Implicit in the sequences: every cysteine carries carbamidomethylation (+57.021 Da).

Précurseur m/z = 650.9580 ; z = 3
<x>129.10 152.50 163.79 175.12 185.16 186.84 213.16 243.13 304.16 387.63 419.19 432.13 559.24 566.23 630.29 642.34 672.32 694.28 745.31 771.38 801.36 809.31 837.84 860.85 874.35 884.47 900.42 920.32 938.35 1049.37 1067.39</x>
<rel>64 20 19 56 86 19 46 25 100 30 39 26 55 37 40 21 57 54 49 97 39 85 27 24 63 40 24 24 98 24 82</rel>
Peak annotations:
m/z 175.12: y_1 +R
m/z 304.16: y_2 +E
m/z 419.19: y_3 +D
m/z 566.23: y_4 +M[Oxidation]
m/z 694.28: y_5 +Q
m/z 809.31: y_6 +D
m/z 938.35: y_7 +E
m/z 1067.39: y_8 +E
m/z 213.16: b_2 +IV
m/z 642.34: b_6
m/z 771.38: b_7 +E
m/z 884.47: b_8 +L
m/z 874.35: y_7-CH4SO
m/z 1049.37: y_8-H2O
m/z 860.85: y_14-H2O++
m/z 185.16: a_2
m/z 243.13: EL internal
Sequence: IVKEGDELEEDQM[Oxidation]DER
Certainty: high
Lower-ranked matches: n/a
Chemical formula: C78H127N21O35S | Calculated mass: 1949.8524 Da | Intensity explained: 67% | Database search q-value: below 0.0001 | Organism: Caenorhabditis elegans | Neutral mass: 1949.852 Da | Residues the ladder does not order: I1-V2, K3-D6

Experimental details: Taxon: Caenorhabditis elegans. Experimental condition: material: embryos; treatment: heat stress (26 °C); extract: GFP-Trap immunoprecipitation. Digestion of the proteins employed trypsin. Acquisition: HCD on Orbitrap Exploris 480.